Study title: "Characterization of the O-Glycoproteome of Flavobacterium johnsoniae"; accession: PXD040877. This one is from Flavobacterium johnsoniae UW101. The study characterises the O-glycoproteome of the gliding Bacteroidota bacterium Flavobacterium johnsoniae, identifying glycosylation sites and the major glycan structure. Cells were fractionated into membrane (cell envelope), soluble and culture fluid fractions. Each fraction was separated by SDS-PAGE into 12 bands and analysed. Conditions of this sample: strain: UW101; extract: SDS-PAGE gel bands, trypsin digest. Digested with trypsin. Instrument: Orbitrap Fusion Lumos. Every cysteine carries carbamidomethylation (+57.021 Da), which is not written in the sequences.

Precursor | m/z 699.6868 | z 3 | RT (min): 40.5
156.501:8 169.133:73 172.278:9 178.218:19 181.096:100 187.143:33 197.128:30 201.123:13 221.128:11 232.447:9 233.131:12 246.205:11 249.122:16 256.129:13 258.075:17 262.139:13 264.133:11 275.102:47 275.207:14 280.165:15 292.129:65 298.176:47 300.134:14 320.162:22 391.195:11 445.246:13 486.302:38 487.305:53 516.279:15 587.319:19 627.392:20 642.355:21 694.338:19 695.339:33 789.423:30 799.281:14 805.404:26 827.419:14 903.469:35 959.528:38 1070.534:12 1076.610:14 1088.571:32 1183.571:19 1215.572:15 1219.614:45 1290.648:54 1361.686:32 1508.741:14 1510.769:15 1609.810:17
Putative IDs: {"YQPVTFAAMEGIFHTEKK": "confident"}
Theoretical neutral mass: 2096.0401 Da | Intensity explained: 48% | Cleavages seen: 11 of 17 | Taxon: Flavobacterium johnsoniae | Precursor neutral mass: 2096.039 Da
Assignments: {"a2": 264.133, "b2-17": 275.102, "y2": 275.207, "int. PVT-18": 280.165, "b2": 292.129, "int. PVT": 298.176, "int. TFA": 320.162, "int. TFAA": 391.195, "int. PVTF": 445.246, "int. PVTFA": 516.279, "int. PVTFAA": 587.319, "y5": 642.355, "y6": 789.423, "y14^2": 805.404, "y16^2": 903.469, "y8": 959.528, "y9": 1088.571, "y10": 1219.614, "y11": 1290.648, "y12": 1361.686, "y13": 1508.741, "y14": 1609.810}